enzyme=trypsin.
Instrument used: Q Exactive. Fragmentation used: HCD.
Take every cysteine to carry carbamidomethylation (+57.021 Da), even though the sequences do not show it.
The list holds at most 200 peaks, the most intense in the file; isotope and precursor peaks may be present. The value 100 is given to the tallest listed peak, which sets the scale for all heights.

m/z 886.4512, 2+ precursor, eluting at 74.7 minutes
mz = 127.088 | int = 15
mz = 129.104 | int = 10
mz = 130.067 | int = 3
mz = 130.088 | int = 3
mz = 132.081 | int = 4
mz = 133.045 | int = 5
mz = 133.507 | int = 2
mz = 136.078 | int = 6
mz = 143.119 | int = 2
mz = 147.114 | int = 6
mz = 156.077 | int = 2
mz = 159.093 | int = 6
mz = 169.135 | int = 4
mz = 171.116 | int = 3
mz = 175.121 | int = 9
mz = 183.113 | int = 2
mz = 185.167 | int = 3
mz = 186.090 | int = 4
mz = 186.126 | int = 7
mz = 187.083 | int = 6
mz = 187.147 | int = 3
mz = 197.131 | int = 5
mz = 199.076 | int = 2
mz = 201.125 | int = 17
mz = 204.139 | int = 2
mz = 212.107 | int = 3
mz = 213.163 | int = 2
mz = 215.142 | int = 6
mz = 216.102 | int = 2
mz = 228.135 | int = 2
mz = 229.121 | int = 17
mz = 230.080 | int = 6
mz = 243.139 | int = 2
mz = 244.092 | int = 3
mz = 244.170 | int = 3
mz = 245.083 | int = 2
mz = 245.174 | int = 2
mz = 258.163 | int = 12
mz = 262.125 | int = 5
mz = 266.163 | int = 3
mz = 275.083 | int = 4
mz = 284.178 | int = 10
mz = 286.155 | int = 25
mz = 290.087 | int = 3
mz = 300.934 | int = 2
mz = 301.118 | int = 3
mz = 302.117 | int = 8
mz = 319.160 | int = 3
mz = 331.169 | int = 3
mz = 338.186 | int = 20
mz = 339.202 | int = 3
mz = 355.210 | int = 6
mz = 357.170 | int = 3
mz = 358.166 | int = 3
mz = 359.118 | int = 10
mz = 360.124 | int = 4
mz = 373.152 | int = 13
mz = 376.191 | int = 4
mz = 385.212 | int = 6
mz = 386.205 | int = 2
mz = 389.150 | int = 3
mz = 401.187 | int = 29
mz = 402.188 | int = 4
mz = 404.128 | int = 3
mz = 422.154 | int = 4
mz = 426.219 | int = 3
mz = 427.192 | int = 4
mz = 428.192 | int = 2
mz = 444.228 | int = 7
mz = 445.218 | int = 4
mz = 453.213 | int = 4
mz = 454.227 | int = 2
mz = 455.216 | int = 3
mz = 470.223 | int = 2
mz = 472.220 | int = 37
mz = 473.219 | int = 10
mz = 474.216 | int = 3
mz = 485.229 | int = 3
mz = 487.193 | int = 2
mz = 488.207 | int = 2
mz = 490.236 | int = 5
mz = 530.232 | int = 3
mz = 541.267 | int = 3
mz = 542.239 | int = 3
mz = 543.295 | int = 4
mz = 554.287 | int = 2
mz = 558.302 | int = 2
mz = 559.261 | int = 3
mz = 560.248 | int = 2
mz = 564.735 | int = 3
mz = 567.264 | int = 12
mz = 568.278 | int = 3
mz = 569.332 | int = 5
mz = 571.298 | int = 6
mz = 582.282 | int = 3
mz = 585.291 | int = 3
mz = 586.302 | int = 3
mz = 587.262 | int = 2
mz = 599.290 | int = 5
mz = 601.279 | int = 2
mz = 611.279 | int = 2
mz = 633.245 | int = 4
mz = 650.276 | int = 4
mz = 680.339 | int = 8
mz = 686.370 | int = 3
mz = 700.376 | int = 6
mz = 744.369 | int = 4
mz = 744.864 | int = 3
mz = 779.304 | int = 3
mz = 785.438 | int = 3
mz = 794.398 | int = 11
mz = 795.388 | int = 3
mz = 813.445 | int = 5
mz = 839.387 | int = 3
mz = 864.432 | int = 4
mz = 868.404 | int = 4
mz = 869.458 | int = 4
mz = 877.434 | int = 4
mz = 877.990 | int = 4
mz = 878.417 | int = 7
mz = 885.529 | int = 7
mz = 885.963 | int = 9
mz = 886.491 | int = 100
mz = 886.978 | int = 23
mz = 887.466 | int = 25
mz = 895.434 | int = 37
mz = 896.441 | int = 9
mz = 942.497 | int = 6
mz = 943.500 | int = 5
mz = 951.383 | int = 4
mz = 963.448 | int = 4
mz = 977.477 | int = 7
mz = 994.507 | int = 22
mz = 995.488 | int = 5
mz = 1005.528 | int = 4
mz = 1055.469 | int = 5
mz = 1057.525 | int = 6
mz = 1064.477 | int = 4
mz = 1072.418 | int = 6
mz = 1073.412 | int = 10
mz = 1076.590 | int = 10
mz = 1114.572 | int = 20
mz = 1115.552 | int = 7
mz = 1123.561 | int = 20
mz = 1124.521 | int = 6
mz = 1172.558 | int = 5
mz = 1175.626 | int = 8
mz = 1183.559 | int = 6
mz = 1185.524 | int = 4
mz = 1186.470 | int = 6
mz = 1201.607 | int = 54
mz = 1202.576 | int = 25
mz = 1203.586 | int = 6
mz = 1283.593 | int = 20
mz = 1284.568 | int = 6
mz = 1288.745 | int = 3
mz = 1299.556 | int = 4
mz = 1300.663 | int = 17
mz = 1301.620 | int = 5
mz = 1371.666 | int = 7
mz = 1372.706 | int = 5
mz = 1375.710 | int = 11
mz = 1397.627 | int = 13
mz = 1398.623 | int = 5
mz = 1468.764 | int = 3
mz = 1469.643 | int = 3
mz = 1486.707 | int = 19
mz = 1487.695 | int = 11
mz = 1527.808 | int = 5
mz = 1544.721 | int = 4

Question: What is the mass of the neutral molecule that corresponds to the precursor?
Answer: From (m/z − 1.00728) × 2 we get 1770.888 Da.

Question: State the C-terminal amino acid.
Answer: Residue: lysine (K).

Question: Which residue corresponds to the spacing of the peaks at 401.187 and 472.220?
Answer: Gap: 71.033 | Match: alanine (A) | Residue mass: 71.037

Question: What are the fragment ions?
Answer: 147.114 y1 +K, 355.210 y3 +AH, 569.332 y5 +TL, 700.376 y6 +M, 942.497 y8 +EL, 1057.525 y9 +D, 1114.572 y10 +G, 1201.607 y11 +S, 1300.663 y12 +V, 1486.707 y14 +DA, 286.155 b2 +VW, 401.187 b3 +D, 472.220 b4 +A, 571.298 b5 +V, 129.104 y1-H2O, 130.088 y1-NH3, 266.163 y2-H2O, 338.186 y3-NH3, 1183.559 y11-H2O, 1185.524 b11-H2O, 258.163 a2, 444.228 a4, 543.295 a5, 877.434 precursor-H2O 2+, 373.152 WDA internal, 159.093 imm. W, 402.188 b3 isotope, 943.500 y8 isotope

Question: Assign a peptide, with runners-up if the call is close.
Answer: VWDAVSGDELMTLAHK
Chance of being right: 0.99